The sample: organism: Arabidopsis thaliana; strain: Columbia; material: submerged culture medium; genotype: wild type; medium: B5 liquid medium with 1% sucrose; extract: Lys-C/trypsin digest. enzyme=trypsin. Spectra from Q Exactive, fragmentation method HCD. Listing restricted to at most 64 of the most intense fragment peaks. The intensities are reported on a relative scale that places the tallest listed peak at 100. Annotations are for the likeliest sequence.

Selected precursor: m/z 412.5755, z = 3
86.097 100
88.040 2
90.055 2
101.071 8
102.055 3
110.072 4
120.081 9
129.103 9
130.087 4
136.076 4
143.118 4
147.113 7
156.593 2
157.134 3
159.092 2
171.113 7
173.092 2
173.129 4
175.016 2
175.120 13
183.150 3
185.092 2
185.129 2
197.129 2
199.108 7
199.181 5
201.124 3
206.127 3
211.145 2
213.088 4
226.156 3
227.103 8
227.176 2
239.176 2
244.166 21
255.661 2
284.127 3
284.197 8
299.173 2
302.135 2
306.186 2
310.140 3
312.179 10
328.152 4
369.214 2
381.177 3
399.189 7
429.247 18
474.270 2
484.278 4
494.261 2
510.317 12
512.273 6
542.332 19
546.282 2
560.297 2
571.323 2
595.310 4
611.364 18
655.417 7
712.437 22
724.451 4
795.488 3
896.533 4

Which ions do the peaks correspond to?
175.120 (y1 +R) | 312.179 (y2 +H) | 156.593 (y2^2) | 206.127 (y3^2 +V) | 510.317 (y4 +V) | 255.661 (y4^2) | 611.364 (y5 +T) | 306.186 (y5^2) | 724.451 (y6 +I) | 795.488 (y7 +A) | 896.533 (y8 +T) | 211.145 (b2 +LP) | 512.273 (b5 +ETA) | 494.261 (b5-H2O) | 183.150 (a2) | 484.278 (a5) | 157.134 (internal AI-CO) | 173.092 (internal TA) | 173.129 (internal TV-CO) | 185.129 (internal AI) | 199.108 (internal PE-CO) | 201.124 (internal TV) | 227.103 (internal PE) | 284.127 (internal ETA-H2O) | 302.135 (internal ETA) | 310.140 (internal PET-H2O) | 328.152 (internal PET) | 399.189 (internal PETA) | 86.097 (L/I immonium) | 102.055 (E immonium) | 110.072 (H immonium)

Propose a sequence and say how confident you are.
- LPETAITVVHR [firm]
Looks chimeric with: LGLLGQPK/2 at m/z 413.26, with 147.113 (y1) | 171.113 (b2) | 244.166 (y2) | 284.197 (b3) | 429.247 (y4) | 542.332 (y5) | 655.417 (y6) | 712.437 (y7)